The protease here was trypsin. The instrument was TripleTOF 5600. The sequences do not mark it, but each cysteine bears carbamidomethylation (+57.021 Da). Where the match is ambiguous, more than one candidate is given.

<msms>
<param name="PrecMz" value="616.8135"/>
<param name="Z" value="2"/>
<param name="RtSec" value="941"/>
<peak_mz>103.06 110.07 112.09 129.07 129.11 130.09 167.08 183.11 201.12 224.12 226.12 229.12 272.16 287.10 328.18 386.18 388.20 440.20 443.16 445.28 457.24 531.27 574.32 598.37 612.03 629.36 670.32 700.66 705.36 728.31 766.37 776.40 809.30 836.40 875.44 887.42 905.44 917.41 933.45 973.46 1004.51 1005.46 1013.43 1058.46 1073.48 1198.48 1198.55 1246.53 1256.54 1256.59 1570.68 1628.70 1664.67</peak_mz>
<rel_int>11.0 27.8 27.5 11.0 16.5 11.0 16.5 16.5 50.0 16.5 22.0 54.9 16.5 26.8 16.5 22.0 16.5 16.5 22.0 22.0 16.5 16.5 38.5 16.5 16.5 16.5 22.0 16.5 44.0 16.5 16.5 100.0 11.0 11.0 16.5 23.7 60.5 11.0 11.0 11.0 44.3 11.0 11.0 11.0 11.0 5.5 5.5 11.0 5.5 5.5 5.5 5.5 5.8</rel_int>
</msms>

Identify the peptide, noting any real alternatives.
#1 EVVEAMEGQLK: 0.99

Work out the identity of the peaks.
ion	m/z
y4	445.28
y5	574.32
y6	705.36
y7	776.40
y8	905.44
y9	1004.51
b3	328.18
b4	457.24
y8-18	887.42
a2	201.12

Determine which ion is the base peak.
Ion: y7. m/z: 776.40. Corresponds to the last 7 residues (AMEGQLK), charge 1+.